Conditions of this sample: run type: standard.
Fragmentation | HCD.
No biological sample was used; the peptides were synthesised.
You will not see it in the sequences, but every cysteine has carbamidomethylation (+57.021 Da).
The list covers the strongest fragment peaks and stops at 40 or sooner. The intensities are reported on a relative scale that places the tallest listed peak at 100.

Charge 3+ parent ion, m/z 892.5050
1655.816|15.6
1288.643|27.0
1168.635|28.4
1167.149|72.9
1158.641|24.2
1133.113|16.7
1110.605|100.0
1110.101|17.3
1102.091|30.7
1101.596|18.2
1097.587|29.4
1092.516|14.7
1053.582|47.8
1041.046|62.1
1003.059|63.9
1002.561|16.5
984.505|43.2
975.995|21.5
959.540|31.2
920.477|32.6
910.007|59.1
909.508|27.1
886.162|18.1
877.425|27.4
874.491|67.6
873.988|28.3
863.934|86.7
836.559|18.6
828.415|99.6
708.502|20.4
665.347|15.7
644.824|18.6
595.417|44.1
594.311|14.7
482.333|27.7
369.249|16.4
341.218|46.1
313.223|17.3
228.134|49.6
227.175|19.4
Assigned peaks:
- 594.311: y5
- 665.347: y6
- 877.425: y8
- 1092.516: y10
- 1288.643: y12
- 644.824: y12 2+
- 1655.816: y16
- 828.415: y16 2+
- 863.934: y17 2+
- 920.477: y18 2+
- 984.505: y19 2+
- 1041.046: y20 2+
- 1097.587: y21 2+
- 1133.113: y22 2+
- 1168.635: y23 2+
- 227.175: b2
- 482.333: b5
- 595.417: b6
- 708.502: b7
- 836.559: b8
- 975.995: y19-NH3 2+
- 369.249: int. LLAA
Candidates:
1) LLLAALLQLAPAQAPVSQPDAPGHQR (prob. 0.99)
Mods: none | Monoisotopic mass: 2674.4919 Da | Precursor mass error: +0.5 ppm | Share of listed intensity explained: 49% | Cleavages seen: 14 of 25